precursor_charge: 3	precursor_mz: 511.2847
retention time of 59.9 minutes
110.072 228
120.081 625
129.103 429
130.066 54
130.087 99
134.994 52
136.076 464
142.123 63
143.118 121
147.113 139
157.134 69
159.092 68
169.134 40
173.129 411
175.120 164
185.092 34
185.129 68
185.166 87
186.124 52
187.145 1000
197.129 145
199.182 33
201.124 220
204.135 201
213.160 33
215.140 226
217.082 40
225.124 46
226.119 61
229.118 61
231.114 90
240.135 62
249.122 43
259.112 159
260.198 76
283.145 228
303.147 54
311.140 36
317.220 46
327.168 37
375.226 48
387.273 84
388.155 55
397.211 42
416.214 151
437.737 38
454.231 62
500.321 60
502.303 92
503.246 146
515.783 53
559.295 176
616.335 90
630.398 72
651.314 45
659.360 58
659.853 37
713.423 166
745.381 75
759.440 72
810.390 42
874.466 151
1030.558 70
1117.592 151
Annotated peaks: 175.120 -> y1, 387.273 -> y3, 502.303 -> y4, 630.398 -> y5, 759.440 -> y6, 874.466 -> y7, 437.737 -> y7^2, 1117.592 -> y10, 559.295 -> y10^2, 659.360 -> y12^2, 215.140 -> b2, 1030.558 -> b10, 515.783 -> b10^2, 197.129 -> b2-H2O, 187.145 -> a2
Peptide matches:
1. TISLSGVDEKDVLR	99%
Modifications: none | Molecular formula: C65H114N18O24 | Theoretical neutral mass: 1530.8253 Da | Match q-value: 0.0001

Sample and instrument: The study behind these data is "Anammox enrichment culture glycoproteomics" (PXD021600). Organisms in this study: Candidatus Kuenenia stuttgartensis and Candidatus Brocadia sapporoensis. Sample conditions: material: enrichment culture biomass. Proteolysis: trypsin. Spectra from Q Exactive, fragmentation method HCD.